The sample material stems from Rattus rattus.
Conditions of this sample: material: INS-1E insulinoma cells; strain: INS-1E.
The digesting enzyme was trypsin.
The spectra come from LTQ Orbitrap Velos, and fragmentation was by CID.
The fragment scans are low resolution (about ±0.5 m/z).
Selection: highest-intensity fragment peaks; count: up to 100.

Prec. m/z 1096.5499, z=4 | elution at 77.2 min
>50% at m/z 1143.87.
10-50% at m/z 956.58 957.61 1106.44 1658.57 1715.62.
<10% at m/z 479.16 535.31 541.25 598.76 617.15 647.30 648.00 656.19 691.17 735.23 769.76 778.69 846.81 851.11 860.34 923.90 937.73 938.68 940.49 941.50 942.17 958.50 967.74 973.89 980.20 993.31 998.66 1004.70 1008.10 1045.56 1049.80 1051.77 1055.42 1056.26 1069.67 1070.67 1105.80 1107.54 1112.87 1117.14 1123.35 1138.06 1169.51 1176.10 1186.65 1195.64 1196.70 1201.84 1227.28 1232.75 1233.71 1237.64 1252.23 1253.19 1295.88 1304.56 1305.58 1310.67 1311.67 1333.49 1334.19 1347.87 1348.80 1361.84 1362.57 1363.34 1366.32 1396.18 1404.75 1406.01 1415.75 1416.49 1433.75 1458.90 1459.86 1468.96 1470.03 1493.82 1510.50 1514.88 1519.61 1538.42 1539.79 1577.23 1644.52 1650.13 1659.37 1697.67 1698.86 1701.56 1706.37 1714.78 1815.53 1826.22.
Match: [iTRAQ8plex]-SREYQLNDSASYYLNDLDRISQTNYIPTQQDVLR (0.99)
PTMs: an iTRAQ 8-plex tag on the N-terminus | Matched intensity: 25% | Bond coverage: 6 of 33 | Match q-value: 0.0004 | Source protein: Guanine nucleotide-binding protein G(i) subunit alpha-3 (Gnai3, P08753) | Order taken from the database: S1-N7, D8-Y13, L14-N15, D16-S21, Q22-Y25, P27-R34
Peak assignments: 956.58 = y8; 957.61 = y8 M+1; 1714.78 = b26++; 1069.67 = y9; 1138.06 = y19++; 1404.75 = b21++; 1070.67 = y9 M+1; 1195.64 = b7; 535.31 = y9++; 941.50 = b13++; 1196.70 = b7 M+1